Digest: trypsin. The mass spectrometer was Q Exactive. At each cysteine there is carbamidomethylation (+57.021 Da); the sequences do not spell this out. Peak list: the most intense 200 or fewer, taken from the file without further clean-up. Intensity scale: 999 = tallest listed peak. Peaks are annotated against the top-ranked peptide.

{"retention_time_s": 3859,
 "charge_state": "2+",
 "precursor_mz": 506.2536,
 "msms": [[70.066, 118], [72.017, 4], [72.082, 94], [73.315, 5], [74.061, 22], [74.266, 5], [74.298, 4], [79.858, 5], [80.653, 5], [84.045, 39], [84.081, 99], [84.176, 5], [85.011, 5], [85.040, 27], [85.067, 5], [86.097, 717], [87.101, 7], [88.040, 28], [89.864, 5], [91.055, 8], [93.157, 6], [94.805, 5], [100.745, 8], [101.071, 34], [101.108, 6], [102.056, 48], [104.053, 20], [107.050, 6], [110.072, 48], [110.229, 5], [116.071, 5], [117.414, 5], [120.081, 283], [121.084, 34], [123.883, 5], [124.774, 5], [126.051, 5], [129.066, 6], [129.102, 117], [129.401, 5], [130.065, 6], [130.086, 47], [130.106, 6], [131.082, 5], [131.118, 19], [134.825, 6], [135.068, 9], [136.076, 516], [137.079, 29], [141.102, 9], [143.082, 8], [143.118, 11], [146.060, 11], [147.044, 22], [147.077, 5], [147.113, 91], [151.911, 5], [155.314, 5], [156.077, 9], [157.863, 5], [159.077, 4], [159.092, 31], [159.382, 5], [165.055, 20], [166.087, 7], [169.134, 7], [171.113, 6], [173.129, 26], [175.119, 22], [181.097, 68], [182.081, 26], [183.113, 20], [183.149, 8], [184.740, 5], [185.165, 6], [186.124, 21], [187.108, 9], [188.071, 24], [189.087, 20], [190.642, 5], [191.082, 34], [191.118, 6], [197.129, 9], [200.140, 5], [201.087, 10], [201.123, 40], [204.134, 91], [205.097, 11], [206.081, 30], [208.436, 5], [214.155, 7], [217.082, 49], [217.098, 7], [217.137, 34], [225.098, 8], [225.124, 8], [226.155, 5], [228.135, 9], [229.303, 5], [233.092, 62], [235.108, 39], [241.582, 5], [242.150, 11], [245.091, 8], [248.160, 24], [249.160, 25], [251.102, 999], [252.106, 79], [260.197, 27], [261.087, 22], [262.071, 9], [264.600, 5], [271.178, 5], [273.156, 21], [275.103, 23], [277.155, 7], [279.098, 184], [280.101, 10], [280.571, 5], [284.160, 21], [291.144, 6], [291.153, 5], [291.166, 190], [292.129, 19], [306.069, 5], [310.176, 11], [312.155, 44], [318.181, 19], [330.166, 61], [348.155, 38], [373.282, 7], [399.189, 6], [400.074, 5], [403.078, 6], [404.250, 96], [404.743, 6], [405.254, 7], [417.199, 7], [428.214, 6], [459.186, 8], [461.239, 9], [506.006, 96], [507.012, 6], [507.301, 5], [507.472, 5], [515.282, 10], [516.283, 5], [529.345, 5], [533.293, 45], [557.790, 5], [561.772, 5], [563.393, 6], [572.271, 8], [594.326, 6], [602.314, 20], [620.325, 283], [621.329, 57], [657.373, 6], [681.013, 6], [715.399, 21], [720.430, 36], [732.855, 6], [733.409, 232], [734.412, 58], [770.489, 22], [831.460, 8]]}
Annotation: y1 +K (147.11), y2 +G (204.13), y3 +S (291.17), y4 +L (404.25), y5 +E (533.29), y6 +S (620.33), y7 +L (733.41), b2 +DY (279.10), y1-H2O (129.10), y1-NH3 (130.09), y2-H2O (186.12), y2-NH3 (187.11), y3-H2O (273.16), y5-H2O (515.28), y6-H2O (602.31), y7-H2O (715.40), b2-H2O (261.09), a1 (88.04), a2 (251.10), internal LS-CO (173.13), internal LS-H2O (183.11), internal SE-CO (189.09), internal LS (201.12), internal SE (217.08), internal YL-CO (249.16), internal YL (277.16), internal LSE-H2O (312.16), internal LSE (330.17), internal SELS (417.20), E-H2O immonium (84.05), K-NH3 immonium (84.08), L/I immonium (86.10), K immonium (101.11), E immonium (102.06), Y immonium (136.08), L/I immonium isotope (87.10), Y immonium isotope (137.08), a2 isotope (252.11), b2 isotope (280.10), y4 isotope (405.25), y5-H2O isotope (516.28), y6 isotope (621.33), y7 isotope (734.41)
Peptide call: DYLSELSGK
Estimated confidence: 99%
Alternative assignments: none in contention
Monoisotopic mass: 1010.4920 Da
Mass error: +0.6 ppm
Matched intensity: 69%
Cleavages seen: 7 of 8
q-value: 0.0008